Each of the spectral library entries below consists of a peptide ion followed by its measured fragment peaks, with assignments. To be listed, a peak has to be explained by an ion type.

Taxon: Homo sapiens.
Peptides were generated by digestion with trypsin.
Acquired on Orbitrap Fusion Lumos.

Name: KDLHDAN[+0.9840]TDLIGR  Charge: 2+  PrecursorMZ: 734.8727
175.118 17 y1
226.119 13 b2-H2O
227.101 14 b2-NH3
232.140 15 y2
357.211 11 b3
366.175 17 internal DLH
458.306 35 y4
494.269 18 b4
556.769 42 y10++
609.289 12 b5
613.309 25 y11++
670.833 16 y12++
674.382 29 y6
725.874 14 precursor-H2O++
726.357 28 precursor-NH3++
789.405 26 y7
795.364 14 b7
860.439 54 y8
975.467 100 y9
1112.525 47 y10
Probability correct: 0.99